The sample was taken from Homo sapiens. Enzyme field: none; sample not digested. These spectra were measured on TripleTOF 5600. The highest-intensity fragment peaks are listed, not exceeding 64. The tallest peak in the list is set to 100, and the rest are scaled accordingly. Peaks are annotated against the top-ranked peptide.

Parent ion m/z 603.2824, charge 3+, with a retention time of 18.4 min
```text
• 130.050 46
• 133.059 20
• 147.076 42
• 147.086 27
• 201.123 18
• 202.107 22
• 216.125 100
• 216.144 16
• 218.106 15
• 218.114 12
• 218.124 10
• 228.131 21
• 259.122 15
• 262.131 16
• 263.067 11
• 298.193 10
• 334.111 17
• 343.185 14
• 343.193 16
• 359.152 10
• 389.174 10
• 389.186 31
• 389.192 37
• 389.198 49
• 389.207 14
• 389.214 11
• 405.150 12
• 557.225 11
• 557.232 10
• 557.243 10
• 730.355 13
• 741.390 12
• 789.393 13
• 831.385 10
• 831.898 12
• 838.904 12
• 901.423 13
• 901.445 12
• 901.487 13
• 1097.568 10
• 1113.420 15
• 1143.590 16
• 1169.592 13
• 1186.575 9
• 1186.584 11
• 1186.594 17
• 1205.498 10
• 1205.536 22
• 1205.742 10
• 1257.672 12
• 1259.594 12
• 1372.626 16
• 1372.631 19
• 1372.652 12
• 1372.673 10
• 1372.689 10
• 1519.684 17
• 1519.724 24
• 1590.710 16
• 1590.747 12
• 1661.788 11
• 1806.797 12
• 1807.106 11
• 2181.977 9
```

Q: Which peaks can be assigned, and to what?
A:
147.076: y_1
218.114: y_2
228.131: b_2
741.390: b_6
1186.584: b_10
1372.652: b_12
1519.684: b_13
1590.710: b_14
831.385: b_15++
130.050: y_1-NH3
1205.536: y_11-H2O
334.111: internal-ADM(ox)
359.152: internal-TAAD
405.150: internal-AADM(ox)
831.898: b_15++ isotope

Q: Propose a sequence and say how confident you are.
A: LNEDLRSWTAADM(ox)AAQ 0.99

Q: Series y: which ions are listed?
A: y1 and y2.

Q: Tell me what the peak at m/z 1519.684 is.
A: m/z 1519.684: b_13, the first 13 residues (LNEDLRSWTAADM), charge 1+.

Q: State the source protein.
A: HLA class I histocompatibility antigen, A alpha chain (HLA-A, P04439), residues 150 to 165; number of other genes with the same peptide: 1.